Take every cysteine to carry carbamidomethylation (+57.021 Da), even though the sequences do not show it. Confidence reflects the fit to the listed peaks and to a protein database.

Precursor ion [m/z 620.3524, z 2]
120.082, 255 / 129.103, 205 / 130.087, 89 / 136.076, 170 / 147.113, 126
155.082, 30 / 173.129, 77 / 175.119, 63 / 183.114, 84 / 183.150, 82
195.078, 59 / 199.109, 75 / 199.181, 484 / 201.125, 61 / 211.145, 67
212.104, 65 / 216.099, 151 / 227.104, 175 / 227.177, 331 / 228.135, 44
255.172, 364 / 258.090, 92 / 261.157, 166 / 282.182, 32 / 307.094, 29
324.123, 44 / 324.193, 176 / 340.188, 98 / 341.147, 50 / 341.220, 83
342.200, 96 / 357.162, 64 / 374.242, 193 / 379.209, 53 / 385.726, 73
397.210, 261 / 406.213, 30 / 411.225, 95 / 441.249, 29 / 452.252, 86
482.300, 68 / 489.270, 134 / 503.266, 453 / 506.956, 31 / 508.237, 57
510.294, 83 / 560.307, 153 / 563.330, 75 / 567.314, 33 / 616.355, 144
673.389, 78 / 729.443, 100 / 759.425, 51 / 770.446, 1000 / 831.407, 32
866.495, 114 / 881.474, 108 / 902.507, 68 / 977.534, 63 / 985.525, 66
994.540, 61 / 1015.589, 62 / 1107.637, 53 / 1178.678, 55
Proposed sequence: [+27.9949]-ILSQPLADIGGK - highly likely
Calculated mass: 1238.6871 Da
Mass error: +2.6 ppm
Explained intensity: 56%
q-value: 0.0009
Residues whose order the peaks leave open: I1-L2
Matched peaks:
ion	m/z
y1	147.113
y3	261.157
y4	374.242
y5	489.270
y6	560.307
y7	673.389
y8	770.446
y8++	385.726
y10	985.525
b2	255.172
b3	342.200
b5	567.314
y1-H2O	129.103
y1-NH3	130.087
y9-NH3	881.474
b3-H2O	324.193
b4-H2O	452.252
a2	227.177
int LS-CO	173.129
int LS-H2O	183.114
int PL-CO	183.150
int LS	201.125
int PL	211.145
int SQ	216.099
int IGG	228.135
int PLA	282.182
int PLAD	397.210
int PLADI	510.294

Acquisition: The specimen is from Arabidopsis thaliana. Sample conditions: strain: Col-0; genotype: wild type; material: seedlings (cotyledons); treatment: none (no lincomycin); time: 6 days after sowing; extract: soluble protein fraction. Digestion was done with trypsin. Mass spectrometer used: Q Exactive.